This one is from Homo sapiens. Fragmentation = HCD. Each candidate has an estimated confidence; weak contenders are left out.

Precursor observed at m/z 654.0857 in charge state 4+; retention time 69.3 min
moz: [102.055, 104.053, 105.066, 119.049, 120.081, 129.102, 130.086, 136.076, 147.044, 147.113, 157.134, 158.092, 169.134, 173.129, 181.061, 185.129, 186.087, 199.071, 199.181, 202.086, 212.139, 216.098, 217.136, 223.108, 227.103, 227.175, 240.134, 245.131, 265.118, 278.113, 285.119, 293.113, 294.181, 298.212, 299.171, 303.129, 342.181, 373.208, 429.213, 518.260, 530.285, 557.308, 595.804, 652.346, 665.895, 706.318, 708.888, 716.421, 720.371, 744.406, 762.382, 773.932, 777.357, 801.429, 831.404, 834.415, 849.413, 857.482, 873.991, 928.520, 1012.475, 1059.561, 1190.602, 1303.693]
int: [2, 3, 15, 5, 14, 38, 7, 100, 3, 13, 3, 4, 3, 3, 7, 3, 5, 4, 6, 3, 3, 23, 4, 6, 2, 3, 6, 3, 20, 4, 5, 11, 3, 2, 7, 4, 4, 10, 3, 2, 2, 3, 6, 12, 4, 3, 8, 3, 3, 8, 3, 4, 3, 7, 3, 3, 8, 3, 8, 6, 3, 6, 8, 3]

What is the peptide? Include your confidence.
YEKPPFSYNALIMMAIRQSPEK
Probability correct: 0.99

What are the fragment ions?
- imm. Y, 136.076
- y1-H2O, 129.102
- internal QS, 216.098
- a2, 265.118
- imm. F, 120.081
- y1, 147.113
- y11²⁺, 652.346
- b2, 293.113
- y3, 373.208
- b7, 849.413
- y6, 744.406
- y10, 1190.602
- y12²⁺, 708.888
- y1-NH3, 130.086
- internal NAL, 299.171
- y14²⁺, 801.429
- y9, 1059.561
- y8, 928.520
- y10²⁺, 595.804
- internal LI-CO, 199.181
- internal NA, 186.087
- internal IM-CO, 217.136
- internal NA-CO, 158.092
- internal PPF, 342.181
- internal YN, 278.113
- b7-H2O, 831.404
- imm. M, 104.053
- internal LI, 227.175
- internal AL-CO, 157.134
- y11, 1303.693
- y7, 857.482
- b8, 1012.475
- internal IM, 245.131
- internal AL, 185.129
- internal PPFS, 429.213
- internal PPFSYN, 706.318
- b6, 762.382
- y9²⁺, 530.285
- imm. E, 102.055
- internal PE, 227.103
- b4, 518.260
- internal ALI, 298.212

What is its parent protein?
Forkhead box protein G1 (FOXG1, P55316), residues 179 to 200.

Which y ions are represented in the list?
y1, y3, y6, y7, y8, y9, y10, y11, y12 and y14.

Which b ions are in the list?
b2, b4, b6, b7 and b8.